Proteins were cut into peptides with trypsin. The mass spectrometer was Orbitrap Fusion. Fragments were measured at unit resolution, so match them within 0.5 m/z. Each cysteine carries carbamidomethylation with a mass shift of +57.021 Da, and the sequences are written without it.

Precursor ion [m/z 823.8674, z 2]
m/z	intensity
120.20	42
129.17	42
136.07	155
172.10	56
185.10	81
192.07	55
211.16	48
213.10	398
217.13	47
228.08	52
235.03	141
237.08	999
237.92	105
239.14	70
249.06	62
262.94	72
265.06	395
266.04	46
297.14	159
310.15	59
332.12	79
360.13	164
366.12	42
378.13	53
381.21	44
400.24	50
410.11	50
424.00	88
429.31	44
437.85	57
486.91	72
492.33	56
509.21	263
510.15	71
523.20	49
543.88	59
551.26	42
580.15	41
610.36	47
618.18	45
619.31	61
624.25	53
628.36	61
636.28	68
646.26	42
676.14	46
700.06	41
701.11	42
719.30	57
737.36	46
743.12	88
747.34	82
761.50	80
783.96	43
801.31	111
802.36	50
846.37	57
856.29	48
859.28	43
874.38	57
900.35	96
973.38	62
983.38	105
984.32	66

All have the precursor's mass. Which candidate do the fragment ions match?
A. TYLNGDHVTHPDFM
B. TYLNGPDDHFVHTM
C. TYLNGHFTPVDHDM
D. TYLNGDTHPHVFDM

Answer: A
Counting the matched b and y ions gives 14 for A, 6 for B, 3 for C and 5 for D.

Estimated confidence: high, 99%
Assignments: immonium Y (136.07), a2 (237.08), b2 (265.06), y2 (297.14), b3-H2O (360.13), b3 (378.13), y7 2+ (424.00), y4 (509.21), y4 M+1 (510.15), a6 (636.28), y6 (747.34), b7 (801.31), b7 M+1 (802.36), y7 (846.37), b8 (900.35), y8 (983.38)